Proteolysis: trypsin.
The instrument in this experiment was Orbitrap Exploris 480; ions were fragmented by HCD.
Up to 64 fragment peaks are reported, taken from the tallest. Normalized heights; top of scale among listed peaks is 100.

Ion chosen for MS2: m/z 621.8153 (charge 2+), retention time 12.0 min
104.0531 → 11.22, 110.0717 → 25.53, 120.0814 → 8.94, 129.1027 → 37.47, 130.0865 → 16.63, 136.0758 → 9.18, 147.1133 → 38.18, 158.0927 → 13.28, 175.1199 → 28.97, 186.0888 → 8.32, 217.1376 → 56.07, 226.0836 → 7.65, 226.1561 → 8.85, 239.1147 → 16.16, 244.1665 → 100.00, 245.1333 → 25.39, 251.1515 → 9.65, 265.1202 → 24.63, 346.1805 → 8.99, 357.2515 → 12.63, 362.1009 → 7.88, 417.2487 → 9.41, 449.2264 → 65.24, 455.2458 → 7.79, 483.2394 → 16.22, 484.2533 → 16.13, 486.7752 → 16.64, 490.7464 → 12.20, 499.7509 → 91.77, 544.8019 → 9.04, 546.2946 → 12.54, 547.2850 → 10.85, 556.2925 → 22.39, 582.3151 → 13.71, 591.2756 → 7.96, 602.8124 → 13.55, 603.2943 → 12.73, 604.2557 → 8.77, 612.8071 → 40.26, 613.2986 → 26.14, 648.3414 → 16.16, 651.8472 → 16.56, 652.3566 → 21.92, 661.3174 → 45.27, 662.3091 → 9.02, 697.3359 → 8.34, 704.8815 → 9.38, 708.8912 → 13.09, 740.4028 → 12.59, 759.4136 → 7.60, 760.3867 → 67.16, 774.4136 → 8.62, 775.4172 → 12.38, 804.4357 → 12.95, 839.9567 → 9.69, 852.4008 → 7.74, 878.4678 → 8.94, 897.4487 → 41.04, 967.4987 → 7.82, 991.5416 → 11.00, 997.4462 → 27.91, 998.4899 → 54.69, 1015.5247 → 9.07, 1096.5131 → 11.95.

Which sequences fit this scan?
1. MLTHVDENGVK (prob. 99%)

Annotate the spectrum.
104.0531: M immonium
110.0717: H immonium
129.1027: y1-H2O
130.0865: y1-NH3
147.1133: y1
217.1376: a2
239.1147: int. TH
245.1333: b2
346.1805: b3
417.2487: y4
449.2264: y8^2
455.2458: a4
483.2394: b4
490.7464: y9-H2O^2
499.7509: y9^2
546.2946: y5
547.2850: y10-H2O^2
556.2925: y10^2
612.8071: precursor-H2O^2
613.2986: precursor-NH3^2
661.3174: y6
697.3359: b6
760.3867: y7
897.4487: y8
997.4462: b9
998.4899: y9
1096.5131: b10